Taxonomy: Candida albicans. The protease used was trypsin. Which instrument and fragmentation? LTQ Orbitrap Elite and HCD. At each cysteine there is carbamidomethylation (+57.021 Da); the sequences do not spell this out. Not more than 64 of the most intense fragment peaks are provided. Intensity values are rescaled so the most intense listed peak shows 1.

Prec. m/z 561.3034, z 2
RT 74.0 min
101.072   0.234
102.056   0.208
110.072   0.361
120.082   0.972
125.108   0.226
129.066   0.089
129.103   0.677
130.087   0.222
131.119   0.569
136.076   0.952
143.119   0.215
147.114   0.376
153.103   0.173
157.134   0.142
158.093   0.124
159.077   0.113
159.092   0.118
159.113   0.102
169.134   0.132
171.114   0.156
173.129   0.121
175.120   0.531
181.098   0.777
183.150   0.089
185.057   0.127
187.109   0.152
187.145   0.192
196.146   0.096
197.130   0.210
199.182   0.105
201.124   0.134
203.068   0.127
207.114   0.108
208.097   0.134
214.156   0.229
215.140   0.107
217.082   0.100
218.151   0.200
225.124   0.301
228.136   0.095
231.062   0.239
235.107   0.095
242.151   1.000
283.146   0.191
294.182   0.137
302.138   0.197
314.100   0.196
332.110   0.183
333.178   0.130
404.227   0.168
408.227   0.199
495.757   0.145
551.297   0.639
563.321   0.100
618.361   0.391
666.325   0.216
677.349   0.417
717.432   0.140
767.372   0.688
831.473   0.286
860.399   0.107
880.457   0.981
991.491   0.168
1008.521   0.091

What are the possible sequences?
IQITDFGTAR - 0.99

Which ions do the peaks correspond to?
- y1, 175.120
- y4, 404.227
- y5, 551.297
- y6, 666.325
- y7, 767.372
- y8, 880.457
- y9, 1008.521
- b2, 242.151
- y1-NH3, 158.093
- y9-NH3, 991.491
- y9-H2O^2+, 495.757
- b2-NH3, 225.124
- a2, 214.156
- imm(Q), 101.072
- imm(F), 120.082

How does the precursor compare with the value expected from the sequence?
We calculate m/z 561.3011, so the error is +4.1 ppm.

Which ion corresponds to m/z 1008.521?
m/z: 1008.521 | Ion: y9 | Description: the last 9 residues (QITDFGTAR), charge 1+

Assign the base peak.
It is b2 at m/z 242.151: the first 2 residues (IQ), charge 1+.